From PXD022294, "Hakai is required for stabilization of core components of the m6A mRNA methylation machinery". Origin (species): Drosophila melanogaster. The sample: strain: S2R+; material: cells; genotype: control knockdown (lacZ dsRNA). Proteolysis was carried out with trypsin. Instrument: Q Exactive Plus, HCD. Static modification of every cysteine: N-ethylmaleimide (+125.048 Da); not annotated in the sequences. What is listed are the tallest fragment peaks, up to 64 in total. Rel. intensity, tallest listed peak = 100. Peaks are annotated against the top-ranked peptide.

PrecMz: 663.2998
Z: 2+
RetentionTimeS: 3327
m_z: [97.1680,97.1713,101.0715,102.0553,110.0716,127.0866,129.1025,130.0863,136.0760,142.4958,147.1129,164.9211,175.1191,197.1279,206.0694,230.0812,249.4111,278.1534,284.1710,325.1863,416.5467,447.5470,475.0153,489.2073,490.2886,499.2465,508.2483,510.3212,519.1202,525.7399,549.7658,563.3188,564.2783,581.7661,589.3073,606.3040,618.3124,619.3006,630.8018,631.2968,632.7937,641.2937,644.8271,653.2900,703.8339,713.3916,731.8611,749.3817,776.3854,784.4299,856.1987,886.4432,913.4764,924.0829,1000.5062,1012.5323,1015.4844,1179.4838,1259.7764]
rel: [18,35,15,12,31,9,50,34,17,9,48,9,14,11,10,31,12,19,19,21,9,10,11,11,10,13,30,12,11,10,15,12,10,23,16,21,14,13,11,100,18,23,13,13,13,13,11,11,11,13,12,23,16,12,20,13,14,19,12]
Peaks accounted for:
102.0553	imm E
110.0716	imm H
129.1025	y1-H2O
130.0863	y1-NH3
136.0760	imm Y
147.1129	y1
278.1534	y2
489.2073	b8++
499.2465	y9-H2O++
508.2483	y9++
549.7658	y10-CH4SO++
563.3188	y5
581.7661	y10++
631.2968	parent-CH4SO++
749.3817	y7
886.4432	y8
1015.4844	y9
1179.4838	b10
Best candidate: YM[Oxidation]EHGETLAMK
Confidence: almost certain, 99%
Alternatives: none found
PTMs: oxidation on M2
Molecular formula: C56H88N14O19S2
Error: +4.4 ppm
Backbone bonds with an ion: 8 of 10
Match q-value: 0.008